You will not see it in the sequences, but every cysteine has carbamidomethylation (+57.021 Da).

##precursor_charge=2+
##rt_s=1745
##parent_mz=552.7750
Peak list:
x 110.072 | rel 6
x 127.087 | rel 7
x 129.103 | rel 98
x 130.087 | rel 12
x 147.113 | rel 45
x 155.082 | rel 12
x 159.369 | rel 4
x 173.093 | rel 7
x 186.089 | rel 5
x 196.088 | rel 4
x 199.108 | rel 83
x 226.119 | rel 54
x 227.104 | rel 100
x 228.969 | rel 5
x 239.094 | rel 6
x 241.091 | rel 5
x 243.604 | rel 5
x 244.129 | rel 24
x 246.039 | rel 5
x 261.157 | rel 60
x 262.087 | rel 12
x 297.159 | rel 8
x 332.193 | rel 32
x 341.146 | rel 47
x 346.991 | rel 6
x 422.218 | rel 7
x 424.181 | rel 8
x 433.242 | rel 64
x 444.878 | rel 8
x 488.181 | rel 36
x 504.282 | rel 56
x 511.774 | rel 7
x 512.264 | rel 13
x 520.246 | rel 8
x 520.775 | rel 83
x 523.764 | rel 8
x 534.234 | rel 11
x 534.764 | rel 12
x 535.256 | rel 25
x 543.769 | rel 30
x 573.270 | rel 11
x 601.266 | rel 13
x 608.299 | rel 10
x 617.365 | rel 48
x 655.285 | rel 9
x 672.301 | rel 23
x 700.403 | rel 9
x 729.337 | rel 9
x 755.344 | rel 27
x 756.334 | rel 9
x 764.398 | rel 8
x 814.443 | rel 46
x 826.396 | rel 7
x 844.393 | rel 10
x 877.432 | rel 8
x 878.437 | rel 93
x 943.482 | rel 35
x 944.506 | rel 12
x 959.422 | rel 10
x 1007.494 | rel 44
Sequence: PENM[Oxidation]LATANK
Match confidence: 99%
Chemical formula: C45H77N13O17S | Calculated mass: 1103.5281 Da | Precursor error: +6.6 ppm | From protein: Serine/threonine-protein phosphatase 4 regulatory subunit 3A (PPP4R3A, Q6IN85) | Residues: 458-467 | Stretches of unproven order: none
Marked peaks:
- y1, 147.11
- y2, 261.16
- y3, 332.19
- y4, 433.24
- y5, 504.28
- y6, 617.37
- y7, 764.40
- y8, 878.44
- y9, 1007.49
- b2, 227.10
- b3, 341.15
- b4, 488.18
- b5, 601.27
- b6, 672.30
- b8, 844.39
- y1-H2O, 129.10
- y1-NH3, 130.09
- y2-NH3, 244.13
- y7-CH4SO, 700.40
- y8-CH4SO, 814.44
- y9-CH4SO, 943.48
- b4-CH4SO, 424.18
- b6-NH3, 655.29
- b7-H2O, 755.34
- b7-NH3, 756.33
- a2, 199.11
- a5, 573.27
- prec-CH4SO++, 520.78
- prec-H2O++, 543.77
- internal AT-H2O, 155.08
- internal AT, 173.09
- internal AN, 186.09
- internal NM[Oxidation], 262.09

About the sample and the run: Taxon: Homo sapiens. The fragments were produced by HCD.